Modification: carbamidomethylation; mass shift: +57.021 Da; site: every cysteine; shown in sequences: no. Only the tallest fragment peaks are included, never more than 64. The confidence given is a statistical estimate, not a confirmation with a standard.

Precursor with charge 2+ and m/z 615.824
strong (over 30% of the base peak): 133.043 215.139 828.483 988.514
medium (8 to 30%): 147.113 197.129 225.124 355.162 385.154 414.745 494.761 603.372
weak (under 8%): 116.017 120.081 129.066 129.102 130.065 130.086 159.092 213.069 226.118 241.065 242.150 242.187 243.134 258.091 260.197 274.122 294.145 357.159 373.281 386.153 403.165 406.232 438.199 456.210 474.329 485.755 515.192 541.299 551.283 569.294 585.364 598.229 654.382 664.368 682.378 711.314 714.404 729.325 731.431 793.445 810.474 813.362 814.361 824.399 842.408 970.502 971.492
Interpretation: EICPQETILK
Reliability: near certain, 99%
Molecular formula: C53H91N13O18S
Intensity explained: 85%
Cleavages seen: 8 of 9
Assignments:
y1-H2O	129.102
y1-NH3	130.086
imm(C(cam))	133.043
y1	147.113
a2	215.139
b2-H2O	225.124
internal-PQ	226.118
y2-H2O	242.187
b2	243.134
internal-CP	258.091
y2	260.197
internal-IC	274.122
internal-PQE	355.162
y3	373.281
b3-H2O	385.154
internal-CPQ	386.153
b3	403.165
y7-NH3^2	406.232
y7^2	414.745
internal-PQET	456.210
y4	474.329
y8-H2O^2	485.755
y8^2	494.761
internal-CPQE	515.192
internal-PQETI	569.294
y5-H2O	585.364
y5	603.372
internal-PQETIL	682.378
y6-NH3	714.404
y6	731.431
y7-H2O	810.474
y7	828.483
y8-H2O	970.502
y8-NH3	971.492
y8	988.514

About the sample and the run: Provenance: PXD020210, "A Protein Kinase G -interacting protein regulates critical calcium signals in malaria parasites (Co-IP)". Material from Plasmodium berghei anka was analysed. The study looks for proteins that bind the cGMP-dependent protein kinase (PKG) in malaria parasites, and how its partner ICM1 controls calcium signals. Anti-HA co-immunoprecipitations from HA-tagged PKG or ICM1 parasites, with or without the PKG inhibitor Compound A, were compared with immunoprecipitations from untagged wild type non-activated gametocytes. This dataset holds two Plasmodium berghei gametocyte runs, probably one negative control and one tagged immunoprecipitation. Conditions of this sample: strain: ANKA; material: gametocytes; extract: anti-HA co-immunoprecipitation.